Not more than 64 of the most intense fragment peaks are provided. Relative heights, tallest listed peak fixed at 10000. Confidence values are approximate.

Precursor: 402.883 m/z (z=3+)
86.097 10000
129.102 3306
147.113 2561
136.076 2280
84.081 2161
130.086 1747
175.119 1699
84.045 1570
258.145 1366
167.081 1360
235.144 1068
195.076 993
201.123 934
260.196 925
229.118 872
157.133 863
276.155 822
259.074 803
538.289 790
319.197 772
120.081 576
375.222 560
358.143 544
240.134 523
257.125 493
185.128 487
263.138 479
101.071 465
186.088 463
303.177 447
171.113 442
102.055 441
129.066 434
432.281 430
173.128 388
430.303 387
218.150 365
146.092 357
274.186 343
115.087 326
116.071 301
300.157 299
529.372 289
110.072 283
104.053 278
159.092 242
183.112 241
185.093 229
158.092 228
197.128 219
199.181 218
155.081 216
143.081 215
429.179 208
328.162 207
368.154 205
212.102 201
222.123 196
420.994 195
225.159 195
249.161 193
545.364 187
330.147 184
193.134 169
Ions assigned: 84.05 = immonium E-H2O | 84.08 = immonium K-NH3 | 86.10 = immonium L/I | 101.07 = immonium Q | 102.06 = immonium E | 129.07 = int(AG) | 129.10 = y1-H2O | 130.09 = y1-NH3 | 136.08 = immonium Y | 147.11 = y1 | 157.13 = int(AI-CO) | 158.09 = int(GQ-CO) | 185.13 = int(AI) | 186.09 = int(GQ) | 201.12 = a2 | 229.12 = b2 | 235.14 = int(YV-CO) | 257.13 = int(AGQ) | 258.15 = y2-H2O | 263.14 = int(YV) | 276.16 = y2 | 300.16 = b3 | 328.16 = int(AGQA) | 375.22 = y3 | 538.29 = y4
Likeliest peptide: VEAGQAIYVEK
ID confidence: almost certain, 99%
PTMs: none
Elemental formula: C54H87N13O18
Share of listed intensity explained: 68%
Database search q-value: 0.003
Source protein: Large ribosomal subunit protein bL21 (rplU, A0A0B6AJ11)
Protein positions: 14-24
Observed mass: 1205.627 Da

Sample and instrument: In terms of species, the sample is from Priestia megaterium NBRC 15308 = ATCC 14581. Protease: trypsin. For these measurements the instrument was Q Exactive.